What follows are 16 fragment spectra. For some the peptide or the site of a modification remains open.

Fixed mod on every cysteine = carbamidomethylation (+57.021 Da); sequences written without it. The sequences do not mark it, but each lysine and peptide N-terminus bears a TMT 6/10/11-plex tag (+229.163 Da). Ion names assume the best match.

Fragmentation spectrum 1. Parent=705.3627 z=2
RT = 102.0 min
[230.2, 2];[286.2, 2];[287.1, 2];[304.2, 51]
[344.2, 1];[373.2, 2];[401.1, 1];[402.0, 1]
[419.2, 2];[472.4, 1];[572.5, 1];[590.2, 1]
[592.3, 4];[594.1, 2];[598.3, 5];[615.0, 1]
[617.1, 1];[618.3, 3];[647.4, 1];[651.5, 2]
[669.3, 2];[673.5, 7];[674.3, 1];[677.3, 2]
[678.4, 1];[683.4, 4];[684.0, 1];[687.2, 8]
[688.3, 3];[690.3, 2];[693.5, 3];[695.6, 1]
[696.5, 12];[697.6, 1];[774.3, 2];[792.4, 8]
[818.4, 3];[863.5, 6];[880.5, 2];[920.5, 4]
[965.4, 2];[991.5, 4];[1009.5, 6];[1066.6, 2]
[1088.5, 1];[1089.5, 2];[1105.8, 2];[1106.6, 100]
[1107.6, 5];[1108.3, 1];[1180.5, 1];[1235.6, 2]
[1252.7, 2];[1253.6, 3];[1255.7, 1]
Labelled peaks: y2 +ER = 304.2; y3 +N[Deamidated] = 419.2; y5 +AQ = 618.3; y7 +TV = 818.4; y8 +F = 965.4; y9 +T = 1066.6; b3 +NTF = 592.3; b4 +T = 693.5; b5 +V = 792.4; b6 +A = 863.5; b7 +Q = 991.5; b8 +N[Deamidated] = 1106.6; b9 +E = 1235.6; b5-H2O = 774.3; b8-NH3 = 1089.5; precursor-H2O++ = 696.5; b8 iso1 = 1107.6
Interpretation: NTFTVAQN[Deamidated]ER
Certainty: 99%

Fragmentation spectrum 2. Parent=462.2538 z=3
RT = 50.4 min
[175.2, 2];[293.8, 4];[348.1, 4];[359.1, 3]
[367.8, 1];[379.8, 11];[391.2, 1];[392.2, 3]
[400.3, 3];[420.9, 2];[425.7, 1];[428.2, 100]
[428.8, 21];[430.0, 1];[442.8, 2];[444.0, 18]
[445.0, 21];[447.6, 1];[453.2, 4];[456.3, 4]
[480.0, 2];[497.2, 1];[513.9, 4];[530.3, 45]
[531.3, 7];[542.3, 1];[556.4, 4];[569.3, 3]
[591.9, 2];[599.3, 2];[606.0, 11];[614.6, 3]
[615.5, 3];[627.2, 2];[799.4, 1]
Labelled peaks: y1 +R = 175.2; y5 = 530.3; y8 +PGN[Deamidated] = 799.4; y8++ = 400.3; y10++ +AR = 513.9; b1 +E = 359.1; b3++ +AR = 293.8; b6++ +PGN[Deamidated] = 428.2; b9++ +GQA = 556.4; b10++ +V = 606.0; b3-NH3 = 569.3; y5 iso1 = 531.3
Interpretation: EARPGN[Deamidated]GQAVR
Certainty: 95%

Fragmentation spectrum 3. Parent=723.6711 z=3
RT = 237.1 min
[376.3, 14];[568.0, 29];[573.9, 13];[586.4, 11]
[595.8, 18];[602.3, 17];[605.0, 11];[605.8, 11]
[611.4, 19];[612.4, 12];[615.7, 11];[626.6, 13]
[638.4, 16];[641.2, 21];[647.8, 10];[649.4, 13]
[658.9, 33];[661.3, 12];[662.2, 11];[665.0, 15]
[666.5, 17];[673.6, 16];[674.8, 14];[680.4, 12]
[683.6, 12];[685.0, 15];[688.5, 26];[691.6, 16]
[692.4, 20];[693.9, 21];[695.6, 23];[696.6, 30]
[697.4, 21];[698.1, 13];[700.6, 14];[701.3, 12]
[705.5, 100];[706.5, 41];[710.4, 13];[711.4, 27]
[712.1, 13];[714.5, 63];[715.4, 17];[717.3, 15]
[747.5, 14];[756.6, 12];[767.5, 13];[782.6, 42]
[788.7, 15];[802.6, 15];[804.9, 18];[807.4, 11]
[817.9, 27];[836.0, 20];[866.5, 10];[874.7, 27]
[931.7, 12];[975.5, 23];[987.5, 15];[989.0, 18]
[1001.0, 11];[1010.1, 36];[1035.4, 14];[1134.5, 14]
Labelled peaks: y10 = 1035.4; b7 = 987.5; b8 +F = 1134.5; b9++ +S = 611.4; b12++ +LND = 782.6; b13++ +A = 817.9; b14++ +L = 874.7; b16++ +DS = 975.5; b10-H2O++ = 658.9; b17-H2O++ = 1010.1
Interpretation: LLEDGDDFSLNDALDSSN
Certainty: 60%

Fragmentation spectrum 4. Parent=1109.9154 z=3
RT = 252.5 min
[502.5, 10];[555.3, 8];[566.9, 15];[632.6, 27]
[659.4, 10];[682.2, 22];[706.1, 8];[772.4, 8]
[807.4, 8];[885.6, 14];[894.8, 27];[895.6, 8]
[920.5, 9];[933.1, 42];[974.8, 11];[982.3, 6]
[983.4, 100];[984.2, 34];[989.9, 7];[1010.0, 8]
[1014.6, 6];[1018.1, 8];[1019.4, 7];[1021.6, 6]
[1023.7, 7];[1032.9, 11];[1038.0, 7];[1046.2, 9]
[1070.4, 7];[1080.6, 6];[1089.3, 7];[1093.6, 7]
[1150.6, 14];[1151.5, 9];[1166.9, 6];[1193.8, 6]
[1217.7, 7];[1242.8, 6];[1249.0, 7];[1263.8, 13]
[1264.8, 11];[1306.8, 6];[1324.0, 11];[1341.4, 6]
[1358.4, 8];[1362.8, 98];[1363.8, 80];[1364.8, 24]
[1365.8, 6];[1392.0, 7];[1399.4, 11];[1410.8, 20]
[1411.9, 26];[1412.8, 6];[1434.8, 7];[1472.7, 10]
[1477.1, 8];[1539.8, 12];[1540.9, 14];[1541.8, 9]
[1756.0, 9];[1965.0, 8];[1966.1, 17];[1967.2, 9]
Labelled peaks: y5 = 659.4; y6 +L = 772.4; y7 +L = 885.6; y8 +E = 1014.6; y10 +DL = 1242.8; y12 +PA = 1410.8; y12++ = 706.1; y13 +E = 1539.8; y17 = 1965.0; y17++ = 983.4; y18++ +V = 1032.9; y19++ +L = 1089.3; b5 = 807.4; b6 +L = 920.5; b7 +T = 1021.6; b8 +E = 1150.6; b9 +L = 1263.8; b9++ = 632.6; b10 +V = 1362.8; b10++ = 682.2; b14++ = 894.8; y18-H2O++ = 1023.7; b8 iso1 = 1151.5; b9 iso1 = 1264.8; b10 iso1 = 1363.8; y13 iso1 = 1540.9
Interpretation: VMSEMLTELVPTQVEPADLELLQELNR via the M+1 peak
Certainty: 65%
Other candidates: VMSEMLTELVPTQ[Deamidated]VEPADLELLQELNR (confidence 20%)
A deamidated peptide is hard to tell from a heavier isotope of the unmodified one.

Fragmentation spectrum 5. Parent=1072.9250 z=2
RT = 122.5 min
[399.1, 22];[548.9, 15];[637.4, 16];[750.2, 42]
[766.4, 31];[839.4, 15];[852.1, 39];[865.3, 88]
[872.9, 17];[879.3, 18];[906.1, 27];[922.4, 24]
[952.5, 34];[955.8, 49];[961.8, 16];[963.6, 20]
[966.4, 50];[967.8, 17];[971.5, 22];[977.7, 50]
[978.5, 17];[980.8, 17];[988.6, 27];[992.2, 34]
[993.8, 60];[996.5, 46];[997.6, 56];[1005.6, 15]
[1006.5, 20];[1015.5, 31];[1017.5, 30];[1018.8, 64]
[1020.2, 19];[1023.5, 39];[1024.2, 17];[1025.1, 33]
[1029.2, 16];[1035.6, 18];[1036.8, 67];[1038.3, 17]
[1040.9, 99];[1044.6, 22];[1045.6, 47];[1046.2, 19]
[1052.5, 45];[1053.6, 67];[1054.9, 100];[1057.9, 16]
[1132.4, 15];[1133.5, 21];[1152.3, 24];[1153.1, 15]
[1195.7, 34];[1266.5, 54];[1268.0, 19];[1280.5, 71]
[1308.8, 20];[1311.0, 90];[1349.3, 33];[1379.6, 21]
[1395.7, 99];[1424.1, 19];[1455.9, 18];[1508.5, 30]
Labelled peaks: y7 = 750.2; y8 +E = 879.3; y11 +DSA = 1152.3; y13 +GA = 1280.5; y14 +V = 1379.6; y15 +E = 1508.5; b3 +DYE = 637.4; b4 +E = 766.4; b5 +V = 865.3; b6 +G = 922.4; b9 +ADS = 1195.7; b10 +A = 1266.5; b11 +E = 1395.7; y11 iso1 = 1153.1
Interpretation: DYEEVGADSAEGDDEGEE
Certainty: 90%

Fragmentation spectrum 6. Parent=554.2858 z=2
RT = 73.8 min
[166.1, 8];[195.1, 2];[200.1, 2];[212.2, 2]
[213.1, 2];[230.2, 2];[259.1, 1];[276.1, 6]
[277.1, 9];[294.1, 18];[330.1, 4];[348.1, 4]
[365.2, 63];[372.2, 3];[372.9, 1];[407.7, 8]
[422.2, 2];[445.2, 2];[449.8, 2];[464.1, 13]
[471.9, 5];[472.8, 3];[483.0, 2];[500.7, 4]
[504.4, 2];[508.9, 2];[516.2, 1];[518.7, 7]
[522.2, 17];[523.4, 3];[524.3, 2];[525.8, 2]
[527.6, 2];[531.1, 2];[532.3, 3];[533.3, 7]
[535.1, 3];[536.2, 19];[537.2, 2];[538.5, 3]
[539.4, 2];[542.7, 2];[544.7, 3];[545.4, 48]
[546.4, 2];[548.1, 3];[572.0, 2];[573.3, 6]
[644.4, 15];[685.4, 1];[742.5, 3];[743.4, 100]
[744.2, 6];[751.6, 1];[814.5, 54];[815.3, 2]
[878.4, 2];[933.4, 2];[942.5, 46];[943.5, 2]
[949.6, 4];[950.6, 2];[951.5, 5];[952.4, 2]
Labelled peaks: y1 +M[Oxidation] = 166.1; y2 +Q = 294.1; y3 +A = 365.2; y4 +V = 464.1; b2 +NT = 445.2; b3 +Q = 573.3; b4 +A = 644.4; b5 +V = 743.4; b6 +A = 814.5; b7 +Q = 942.5; y2-H2O = 276.1; y2-NH3 = 277.1; y3-NH3 = 348.1; precursor-H2O++ = 545.4; b5 iso1 = 744.2; b6 iso1 = 815.3; b7 iso1 = 943.5
Interpretation: NTQAVAQM[Oxidation]
Certainty: 99%

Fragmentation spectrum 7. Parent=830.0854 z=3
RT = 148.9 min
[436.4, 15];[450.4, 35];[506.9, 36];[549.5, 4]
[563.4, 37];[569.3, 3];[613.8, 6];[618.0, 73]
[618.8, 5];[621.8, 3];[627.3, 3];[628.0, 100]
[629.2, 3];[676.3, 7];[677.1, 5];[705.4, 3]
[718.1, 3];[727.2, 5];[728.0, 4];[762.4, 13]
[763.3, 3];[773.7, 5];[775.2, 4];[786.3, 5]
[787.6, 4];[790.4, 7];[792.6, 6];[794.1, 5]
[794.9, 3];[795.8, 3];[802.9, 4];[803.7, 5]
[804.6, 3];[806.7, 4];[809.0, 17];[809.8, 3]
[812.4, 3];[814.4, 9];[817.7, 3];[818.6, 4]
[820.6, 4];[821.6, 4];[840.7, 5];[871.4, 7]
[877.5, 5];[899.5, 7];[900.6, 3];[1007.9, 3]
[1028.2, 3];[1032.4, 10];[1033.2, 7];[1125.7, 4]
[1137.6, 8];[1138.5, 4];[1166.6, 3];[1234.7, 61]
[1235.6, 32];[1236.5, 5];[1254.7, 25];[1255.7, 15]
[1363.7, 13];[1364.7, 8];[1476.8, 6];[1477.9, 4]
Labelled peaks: y7 = 790.4; y8 +S = 877.5; y10 +PY = 1137.6; y10++ = 569.3; y11 +P = 1234.7; y11++ = 618.0; y12 +E = 1363.7; y13 +I = 1476.8; b5 = 705.4; b6 +G = 762.4; b7 +H = 899.5; b7++ = 450.4; b8++ +L = 506.9; b9 +I = 1125.7; b9++ = 563.4; b10 +E = 1254.7; b10++ = 628.0; a3 = 549.5; b6 iso1 = 763.3; b7 iso1 = 900.6; y10 iso1 = 1138.5; y11 iso1 = 1235.6; b10 iso1 = 1255.7; y12 iso1 = 1364.7; y13 iso1 = 1477.9
Interpretation: SYPGAGHLIEPPYSPLCSASR
Certainty: 90%

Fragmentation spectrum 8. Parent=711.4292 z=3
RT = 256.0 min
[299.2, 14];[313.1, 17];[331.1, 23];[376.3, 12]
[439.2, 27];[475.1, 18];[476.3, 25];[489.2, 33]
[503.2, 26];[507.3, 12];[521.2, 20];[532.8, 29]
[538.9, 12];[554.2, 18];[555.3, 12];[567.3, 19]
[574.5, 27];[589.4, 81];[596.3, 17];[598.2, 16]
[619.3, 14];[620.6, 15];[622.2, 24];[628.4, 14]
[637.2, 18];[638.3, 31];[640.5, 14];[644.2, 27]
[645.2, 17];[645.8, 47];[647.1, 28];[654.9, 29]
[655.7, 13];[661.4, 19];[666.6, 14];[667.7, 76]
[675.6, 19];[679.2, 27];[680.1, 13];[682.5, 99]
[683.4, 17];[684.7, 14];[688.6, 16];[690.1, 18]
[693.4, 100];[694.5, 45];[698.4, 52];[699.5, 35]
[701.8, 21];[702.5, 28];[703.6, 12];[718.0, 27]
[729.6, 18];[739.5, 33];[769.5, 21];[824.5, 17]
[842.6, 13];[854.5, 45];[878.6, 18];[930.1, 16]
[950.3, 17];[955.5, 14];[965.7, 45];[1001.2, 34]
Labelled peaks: y7 = 698.4; y8 +A = 769.5; y10 +DA = 955.5; b5 = 739.5; b6 +D = 854.5; b9++ +PLL = 589.4; b10++ +D = 647.1; b11++ +A = 682.5; b12++ +A = 718.0; b16++ = 930.1; b17++ +A = 965.7; b18++ +A = 1001.2
Interpretation: LVLAIDPLLDAAPVDIAAL
Certainty: 90%

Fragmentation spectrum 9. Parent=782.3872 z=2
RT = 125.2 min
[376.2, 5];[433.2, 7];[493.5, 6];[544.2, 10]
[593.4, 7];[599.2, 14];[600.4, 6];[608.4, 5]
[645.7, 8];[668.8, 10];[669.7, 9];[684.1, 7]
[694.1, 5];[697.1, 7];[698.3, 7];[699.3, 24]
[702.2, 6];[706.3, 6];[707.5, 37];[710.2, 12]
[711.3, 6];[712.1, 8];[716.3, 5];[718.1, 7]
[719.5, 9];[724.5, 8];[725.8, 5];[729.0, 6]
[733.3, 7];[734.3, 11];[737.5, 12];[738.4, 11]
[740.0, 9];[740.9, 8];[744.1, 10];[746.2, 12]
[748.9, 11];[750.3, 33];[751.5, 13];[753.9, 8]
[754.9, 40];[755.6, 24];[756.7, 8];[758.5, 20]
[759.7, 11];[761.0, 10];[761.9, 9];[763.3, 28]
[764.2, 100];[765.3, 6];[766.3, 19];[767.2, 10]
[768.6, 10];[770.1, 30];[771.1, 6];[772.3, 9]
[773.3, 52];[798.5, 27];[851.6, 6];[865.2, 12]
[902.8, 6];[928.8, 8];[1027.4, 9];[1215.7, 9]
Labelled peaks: y7 = 766.3; y8 +V = 865.2; b5 = 699.3; b6 +V = 798.5; b8 +ND = 1027.4; b10 +TS = 1215.7; precursor-H2O++ = 773.3; y7 iso1 = 767.2
Interpretation: AVEAVVNDTSSEN
Certainty: 75%

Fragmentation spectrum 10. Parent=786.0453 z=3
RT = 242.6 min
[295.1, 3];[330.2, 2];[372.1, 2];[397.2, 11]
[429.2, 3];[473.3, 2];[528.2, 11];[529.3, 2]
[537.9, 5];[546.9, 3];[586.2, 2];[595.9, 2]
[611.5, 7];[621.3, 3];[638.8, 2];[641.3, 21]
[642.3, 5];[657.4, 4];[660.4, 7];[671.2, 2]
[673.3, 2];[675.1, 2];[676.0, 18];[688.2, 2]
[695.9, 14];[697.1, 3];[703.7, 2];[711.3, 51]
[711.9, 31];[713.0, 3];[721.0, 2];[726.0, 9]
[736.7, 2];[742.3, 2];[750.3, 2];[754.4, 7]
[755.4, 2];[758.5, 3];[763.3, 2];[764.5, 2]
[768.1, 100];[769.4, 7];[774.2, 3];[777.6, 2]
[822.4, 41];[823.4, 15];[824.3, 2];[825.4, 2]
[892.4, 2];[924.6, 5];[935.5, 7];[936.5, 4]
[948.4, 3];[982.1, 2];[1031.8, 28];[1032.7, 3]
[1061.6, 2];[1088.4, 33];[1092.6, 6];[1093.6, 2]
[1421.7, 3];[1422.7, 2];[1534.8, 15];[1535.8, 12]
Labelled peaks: y2 +LY = 295.1; y7 = 822.4; y8 +L = 935.5; b4 = 763.3; b7 +ESI = 1092.6; b9++ +EE = 676.0; b10 +A = 1421.7; b10++ = 711.3; b11 +L = 1534.8; b11++ = 768.1; b14++ +PDT = 924.6; b15++ +D = 982.1; b16++ +V = 1031.8; b17++ +L = 1088.4; y7 iso1 = 823.4; y8 iso1 = 936.5; b7 iso1 = 1093.6; b10 iso1 = 1422.7; b11 iso1 = 1535.8
Interpretation: QEEFESIEEALPDTDVLY
Certainty: 90%

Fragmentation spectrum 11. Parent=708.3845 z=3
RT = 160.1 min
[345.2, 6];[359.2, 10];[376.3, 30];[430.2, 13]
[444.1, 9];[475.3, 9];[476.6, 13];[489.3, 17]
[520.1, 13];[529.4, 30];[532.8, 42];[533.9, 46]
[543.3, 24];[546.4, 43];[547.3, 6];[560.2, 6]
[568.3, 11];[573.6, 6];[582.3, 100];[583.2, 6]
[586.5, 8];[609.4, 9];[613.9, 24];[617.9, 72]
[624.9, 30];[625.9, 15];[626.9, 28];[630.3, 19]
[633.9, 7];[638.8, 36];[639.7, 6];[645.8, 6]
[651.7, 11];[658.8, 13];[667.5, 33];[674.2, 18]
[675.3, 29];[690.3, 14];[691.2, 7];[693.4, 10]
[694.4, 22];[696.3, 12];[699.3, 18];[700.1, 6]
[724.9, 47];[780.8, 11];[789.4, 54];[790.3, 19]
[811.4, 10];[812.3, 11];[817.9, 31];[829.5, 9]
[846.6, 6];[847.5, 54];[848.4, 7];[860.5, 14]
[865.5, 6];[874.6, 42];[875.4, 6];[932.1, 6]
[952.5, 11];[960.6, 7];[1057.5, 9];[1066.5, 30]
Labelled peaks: y1 +K = 376.3; y2 +L = 489.3; y3 +G = 546.4; y6 +GDE = 847.5; y7 +L = 960.6; y8 +P = 1057.5; y8++ = 529.4; y9++ +N = 586.5; b1 +E = 359.2; b3 +LH = 609.4; b6 +LN[Deamidated]D = 952.5; b6++ = 476.6; b7 +N = 1066.5; b7++ = 533.9; b8++ +P = 582.3; b9++ +L = 638.8; b10++ +G = 667.5; b11++ +D = 724.9; b12++ +E = 789.4; b13++ +G = 817.9; b14++ +L = 874.6; b14-H2O++ = 865.5; y3 iso1 = 547.3; y6 iso1 = 848.4
Interpretation: ELHLN[Deamidated]DNPLGDEGLK
Certainty: 90%
Other candidates: ELHLNDN[Deamidated]PLGDEGLK (confidence 5%)
Localization is not certain.

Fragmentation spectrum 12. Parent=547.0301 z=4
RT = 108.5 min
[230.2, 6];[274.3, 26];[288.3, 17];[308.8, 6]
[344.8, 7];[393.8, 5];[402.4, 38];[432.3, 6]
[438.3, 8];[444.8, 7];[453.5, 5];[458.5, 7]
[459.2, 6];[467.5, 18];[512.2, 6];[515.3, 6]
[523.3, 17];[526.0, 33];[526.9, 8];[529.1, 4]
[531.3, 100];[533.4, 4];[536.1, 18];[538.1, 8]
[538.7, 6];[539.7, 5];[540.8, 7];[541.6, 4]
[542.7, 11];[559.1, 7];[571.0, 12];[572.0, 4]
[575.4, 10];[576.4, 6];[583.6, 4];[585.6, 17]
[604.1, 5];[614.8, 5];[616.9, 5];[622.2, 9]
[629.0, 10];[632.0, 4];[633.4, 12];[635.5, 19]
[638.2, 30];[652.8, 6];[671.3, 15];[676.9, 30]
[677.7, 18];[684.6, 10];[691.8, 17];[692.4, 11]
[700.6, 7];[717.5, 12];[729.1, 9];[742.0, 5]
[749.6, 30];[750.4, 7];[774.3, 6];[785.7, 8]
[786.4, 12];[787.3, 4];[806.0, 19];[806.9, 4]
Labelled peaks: y2 +VR = 274.3; y9++ = 571.0; y10++ +E = 635.5; y11++ +I = 691.8; y12++ +D = 749.6; y13++ +L = 806.0; b2 +HA = 438.3; b3 +H = 575.4; b3++ = 288.3; b5++ +LD = 402.4; b7++ +IE = 523.3; b14+++ = 638.2; precursor-H2O++++ = 542.7
Interpretation: HAHLDIEAFTM[Oxidation]DREVR
Certainty: 99%

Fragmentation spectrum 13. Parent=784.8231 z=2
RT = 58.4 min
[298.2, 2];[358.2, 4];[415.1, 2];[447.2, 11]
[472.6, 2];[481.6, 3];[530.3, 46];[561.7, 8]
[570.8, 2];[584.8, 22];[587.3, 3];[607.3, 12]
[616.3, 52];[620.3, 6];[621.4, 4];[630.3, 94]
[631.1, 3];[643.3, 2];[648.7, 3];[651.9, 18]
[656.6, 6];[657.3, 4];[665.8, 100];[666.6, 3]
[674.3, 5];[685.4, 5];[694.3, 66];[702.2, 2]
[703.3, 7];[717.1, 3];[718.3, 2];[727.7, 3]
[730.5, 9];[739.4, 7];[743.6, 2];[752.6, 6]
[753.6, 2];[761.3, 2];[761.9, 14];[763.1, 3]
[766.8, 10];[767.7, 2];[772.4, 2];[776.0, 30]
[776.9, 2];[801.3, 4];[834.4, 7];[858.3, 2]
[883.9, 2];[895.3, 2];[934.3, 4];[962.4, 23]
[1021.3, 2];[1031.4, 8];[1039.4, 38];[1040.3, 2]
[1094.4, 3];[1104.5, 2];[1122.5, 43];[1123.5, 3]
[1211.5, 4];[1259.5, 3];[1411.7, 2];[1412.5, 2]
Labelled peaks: y4 = 447.2; y5 +C = 607.3; y9 = 1039.4; y11 +GD = 1211.5; b1 +Q = 358.2; b3 +GD = 530.3; b4 +G = 587.3; b5 +S = 674.3; b6 +C = 834.4; b7 +Q = 962.4; b8 +C = 1122.5; b9 +H = 1259.5; b9++ = 630.3; b10++ +A = 665.8; b11++ +G = 694.3; y9-H2O = 1021.3; b5-NH3 = 657.3; b8-H2O = 1104.5; a8 = 1094.4; precursor-H2O++ = 776.0; y9 iso1 = 1040.3; b8 iso1 = 1123.5
Interpretation: QGDGSCQCHAGY
Certainty: 99%

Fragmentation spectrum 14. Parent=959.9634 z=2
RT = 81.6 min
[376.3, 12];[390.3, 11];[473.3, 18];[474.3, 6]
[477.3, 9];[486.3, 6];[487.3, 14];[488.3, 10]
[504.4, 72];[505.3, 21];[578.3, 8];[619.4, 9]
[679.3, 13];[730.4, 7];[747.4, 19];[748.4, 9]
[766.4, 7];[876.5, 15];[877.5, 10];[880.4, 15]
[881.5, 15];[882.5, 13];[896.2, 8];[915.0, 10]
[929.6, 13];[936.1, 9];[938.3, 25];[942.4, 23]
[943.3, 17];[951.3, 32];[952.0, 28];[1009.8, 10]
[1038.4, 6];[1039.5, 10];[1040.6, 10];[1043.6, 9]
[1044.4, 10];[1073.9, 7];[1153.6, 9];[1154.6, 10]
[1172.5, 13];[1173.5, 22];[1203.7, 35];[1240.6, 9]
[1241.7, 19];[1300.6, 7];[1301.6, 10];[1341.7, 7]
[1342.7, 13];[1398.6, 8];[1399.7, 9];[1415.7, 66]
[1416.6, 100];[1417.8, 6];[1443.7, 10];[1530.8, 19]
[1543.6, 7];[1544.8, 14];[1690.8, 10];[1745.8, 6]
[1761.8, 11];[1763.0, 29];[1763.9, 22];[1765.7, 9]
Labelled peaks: y1 +K = 376.3; y2 +Q = 504.4; y3 +D = 619.4; y4 +Q = 747.4; y5 +E = 876.5; y6 +Y = 1039.5; y7 +N = 1153.6; y8 +S = 1240.6; y9 +T = 1341.7; b1 +C = 390.3; b2 +S = 477.3; b3 +T = 578.3; b4 +T = 679.3; b5 +S = 766.4; b6 +N = 880.4; b7 +Y = 1043.6; b8 +E = 1172.5; b9 +Q = 1300.6; b10 +D = 1415.7; b11 +Q = 1543.6; y2-H2O = 486.3; y2-NH3 = 487.3; y4-NH3 = 730.4; b8-H2O = 1154.6; b10-NH3 = 1398.6; precursor-H2O++ = 951.3; y2 iso1 = 505.3; y5 iso1 = 877.5
Interpretation: CSTTSNYEQDQK
Certainty: 99%

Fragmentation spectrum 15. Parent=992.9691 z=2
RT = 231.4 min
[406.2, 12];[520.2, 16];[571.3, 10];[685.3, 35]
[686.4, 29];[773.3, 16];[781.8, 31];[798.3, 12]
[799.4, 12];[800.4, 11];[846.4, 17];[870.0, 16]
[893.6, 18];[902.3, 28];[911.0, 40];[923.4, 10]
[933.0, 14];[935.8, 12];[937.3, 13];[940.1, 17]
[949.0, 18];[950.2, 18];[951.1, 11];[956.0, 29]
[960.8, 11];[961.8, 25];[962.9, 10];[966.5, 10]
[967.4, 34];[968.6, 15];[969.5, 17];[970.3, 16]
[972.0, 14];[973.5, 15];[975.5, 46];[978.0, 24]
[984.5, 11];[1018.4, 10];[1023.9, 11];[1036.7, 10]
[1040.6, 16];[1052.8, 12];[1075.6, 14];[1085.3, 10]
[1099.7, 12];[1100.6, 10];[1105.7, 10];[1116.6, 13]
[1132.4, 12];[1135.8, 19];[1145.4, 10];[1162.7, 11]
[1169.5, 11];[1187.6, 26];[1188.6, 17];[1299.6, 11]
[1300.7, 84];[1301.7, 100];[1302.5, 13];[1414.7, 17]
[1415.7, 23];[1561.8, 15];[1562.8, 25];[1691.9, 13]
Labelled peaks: y4 = 571.3; y5 +N = 685.3; y6 +I = 798.3; y11 = 1299.6; b4 = 686.4; b5 +N = 800.4; b8 +SDN = 1116.6; b9 +A = 1187.6; b10 +I = 1300.7; b11 +N = 1414.7; b12 +F = 1561.8; y3-H2O = 406.2; y8-NH3 = 966.5; b9 iso1 = 1188.6
Interpretation: ELDVNSDNAINFEEF
Certainty: 99%

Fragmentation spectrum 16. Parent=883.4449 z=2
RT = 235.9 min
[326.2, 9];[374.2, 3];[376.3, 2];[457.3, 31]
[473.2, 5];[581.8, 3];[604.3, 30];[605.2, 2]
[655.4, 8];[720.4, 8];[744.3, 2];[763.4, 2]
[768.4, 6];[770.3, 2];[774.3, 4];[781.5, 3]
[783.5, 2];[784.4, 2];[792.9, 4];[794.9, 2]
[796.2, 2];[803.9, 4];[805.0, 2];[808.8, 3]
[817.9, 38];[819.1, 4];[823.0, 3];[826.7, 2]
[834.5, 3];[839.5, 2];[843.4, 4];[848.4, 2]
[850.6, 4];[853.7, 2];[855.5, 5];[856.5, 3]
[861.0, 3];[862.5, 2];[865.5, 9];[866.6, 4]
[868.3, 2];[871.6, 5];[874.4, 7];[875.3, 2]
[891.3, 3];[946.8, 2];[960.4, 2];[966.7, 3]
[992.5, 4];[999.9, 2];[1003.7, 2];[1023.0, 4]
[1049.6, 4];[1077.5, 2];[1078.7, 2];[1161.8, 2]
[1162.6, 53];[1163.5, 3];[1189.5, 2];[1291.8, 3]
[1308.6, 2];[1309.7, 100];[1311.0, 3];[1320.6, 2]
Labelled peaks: y4 = 457.3; y5 +F = 604.3; y9 = 1003.7; b6 = 891.3; b7 +T = 992.5; b8 +G = 1049.6; b9 +L = 1162.6; b10 +F = 1309.7; b6-NH3 = 874.4; b10-H2O = 1291.8; y5 iso1 = 605.2; b6-NH3 iso1 = 875.3; b9 iso1 = 1163.5
Interpretation: ESMGEQTGLFPEVL
Certainty: 99%

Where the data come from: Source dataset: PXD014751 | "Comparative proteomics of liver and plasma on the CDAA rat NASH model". The sample was sourced from Rattus norvegicus. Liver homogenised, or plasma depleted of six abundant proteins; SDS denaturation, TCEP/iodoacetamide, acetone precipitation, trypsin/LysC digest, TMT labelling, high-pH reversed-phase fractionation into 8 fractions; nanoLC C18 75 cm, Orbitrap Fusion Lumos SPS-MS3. The sample: strain: Han Wistar (RjHan:WI); time: 12 weeks on diet; diet: CDAA and CSAA animals mixed in one TMT plex. Proteolytic enzyme: trypsin. Setup: Orbitrap Fusion Lumos, CID. Low-resolution MS/MS; allow 0.5 m/z on fragment masses.